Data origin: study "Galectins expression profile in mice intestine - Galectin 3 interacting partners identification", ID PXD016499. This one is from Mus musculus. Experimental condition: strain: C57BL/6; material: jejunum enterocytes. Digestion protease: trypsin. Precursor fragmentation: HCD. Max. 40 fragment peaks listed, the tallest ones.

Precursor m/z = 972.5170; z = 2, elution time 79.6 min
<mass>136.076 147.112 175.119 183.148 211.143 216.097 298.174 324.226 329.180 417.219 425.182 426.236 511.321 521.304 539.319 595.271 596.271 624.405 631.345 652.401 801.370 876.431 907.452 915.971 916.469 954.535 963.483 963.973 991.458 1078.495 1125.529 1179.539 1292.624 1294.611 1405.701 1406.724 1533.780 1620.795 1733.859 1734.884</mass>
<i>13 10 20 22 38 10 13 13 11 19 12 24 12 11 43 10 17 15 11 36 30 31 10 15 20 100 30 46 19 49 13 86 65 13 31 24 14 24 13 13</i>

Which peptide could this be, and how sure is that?
IPLSQLLTSDNMTINQR
Assignment confidence: confident

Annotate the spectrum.
ion	m/z
y1	175.12
a2	183.15
b2	211.14
int SQ	216.10
int PLS	298.17
b3	324.23
int LSQ	329.18
y3	417.22
int PLSQ	426.24
a5	511.32
b5-H2O	521.30
b5	539.32
a6	624.41
y5	631.35
b6	652.40
y7	876.43
y16-NH3 2+	907.45
y16 2+	915.97
y16 2+ isotope	916.47
y8	991.46
y9	1078.50
y10	1179.54
y11	1292.62
y12	1405.70
y13	1533.78
y14	1620.80
y15	1733.86

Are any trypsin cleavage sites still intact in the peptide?
Zero missed sites.